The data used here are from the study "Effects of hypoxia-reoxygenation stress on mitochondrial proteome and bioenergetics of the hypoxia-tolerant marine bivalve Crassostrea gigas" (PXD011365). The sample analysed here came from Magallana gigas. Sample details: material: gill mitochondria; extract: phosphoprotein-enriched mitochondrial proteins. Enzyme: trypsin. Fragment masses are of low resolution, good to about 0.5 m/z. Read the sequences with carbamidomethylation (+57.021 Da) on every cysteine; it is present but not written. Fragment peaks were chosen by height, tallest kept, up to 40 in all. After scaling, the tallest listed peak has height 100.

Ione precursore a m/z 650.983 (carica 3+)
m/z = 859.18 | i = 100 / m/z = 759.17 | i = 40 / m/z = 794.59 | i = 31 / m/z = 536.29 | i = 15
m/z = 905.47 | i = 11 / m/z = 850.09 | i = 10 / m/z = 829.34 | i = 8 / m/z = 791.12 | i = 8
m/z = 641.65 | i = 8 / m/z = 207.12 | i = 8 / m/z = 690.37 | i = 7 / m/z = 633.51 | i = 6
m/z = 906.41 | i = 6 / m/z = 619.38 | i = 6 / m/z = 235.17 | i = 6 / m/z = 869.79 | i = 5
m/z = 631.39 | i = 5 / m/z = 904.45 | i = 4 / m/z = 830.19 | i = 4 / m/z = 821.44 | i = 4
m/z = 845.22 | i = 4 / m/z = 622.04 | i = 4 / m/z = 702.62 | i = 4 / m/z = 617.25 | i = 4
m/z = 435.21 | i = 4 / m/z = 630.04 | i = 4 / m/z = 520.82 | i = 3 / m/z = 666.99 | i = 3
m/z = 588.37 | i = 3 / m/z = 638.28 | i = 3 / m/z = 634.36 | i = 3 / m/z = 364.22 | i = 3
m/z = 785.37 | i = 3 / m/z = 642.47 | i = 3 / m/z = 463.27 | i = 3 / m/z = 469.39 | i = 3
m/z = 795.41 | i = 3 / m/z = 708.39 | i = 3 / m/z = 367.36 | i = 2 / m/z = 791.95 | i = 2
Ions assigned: 619.38 = y5; 690.37 = y6 +A; 588.37 = y10 2+; 759.17 = y13 2+ +PED; 794.59 = y14 2+ +A; 859.18 = y15 2+ +E; 235.17 = b2 +SF; 364.22 = b3 +E; 435.21 = b4 +A; 905.47 = b8; 631.39 = b11 2+ +KDI; 666.99 = b12 2+ +A; 850.09 = y15-H2O 2+; 207.12 = a2; 906.41 = b8 iso1
Match: SFEAPEDEKDIAPFDLK
ID confidence: probable
Elemental formula: C88H131N19O31
Calculated monoisotopic mass: 1949.9258 Da
Share of listed intensity explained: 68%
Bond coverage: 7 of 16
Neutral mass: 1949.927 Da